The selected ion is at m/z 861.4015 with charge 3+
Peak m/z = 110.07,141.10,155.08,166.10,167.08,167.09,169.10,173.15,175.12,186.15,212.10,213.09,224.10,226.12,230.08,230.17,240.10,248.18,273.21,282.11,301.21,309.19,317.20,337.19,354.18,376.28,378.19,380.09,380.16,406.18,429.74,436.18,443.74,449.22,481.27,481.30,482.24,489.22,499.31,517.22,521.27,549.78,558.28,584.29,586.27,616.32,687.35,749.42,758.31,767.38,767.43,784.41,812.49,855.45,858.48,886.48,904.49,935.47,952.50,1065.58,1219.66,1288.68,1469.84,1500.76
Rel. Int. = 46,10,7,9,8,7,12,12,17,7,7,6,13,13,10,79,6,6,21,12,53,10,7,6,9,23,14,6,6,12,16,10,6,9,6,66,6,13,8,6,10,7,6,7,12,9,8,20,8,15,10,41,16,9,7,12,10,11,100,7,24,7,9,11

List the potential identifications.
(+229.16)-APT(+79.97)PGGGHPDS(+79.97)PGLPAPAGQQQR
Match confidence: 0.99

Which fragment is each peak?
  952.50 y9
  230.17 tag ion
  481.30 b3-H3PO4
  301.21 b1
  110.07 immonium H
  784.41 y7
  1219.66 y12
  273.21 a1
  749.42 b7-H3PO4
  175.12 y1
  767.38 y7-NH3
  226.12 int. PAG
  406.18 int. PGGGH
  886.48 b8-H3PO4
  169.10 int. PA
  1500.76 y15-H3PO4
  935.47 y9-NH3
  141.10 int. PA-CO
  616.32 y5
  855.45 y8
  354.18 int. PAGQ
  687.35 y6
  212.10 int. PGG
  1288.68 y13-H3PO4
  155.08 int. PG
  1065.58 y10
  549.78 b10-H3PO4++
  443.74 b8-H3PO4++
  482.24 int. PAGQQ
  337.19 int. PAPA
  213.09 int. PD
  380.09 int. PDS(+79.97)

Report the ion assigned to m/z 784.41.
m/z 784.41: y7, the last 7 residues (PAGQQQR), charge 1+.

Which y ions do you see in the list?
y1, y5, y6, y7, y8, y9, y10 and y12.

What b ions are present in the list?
b1.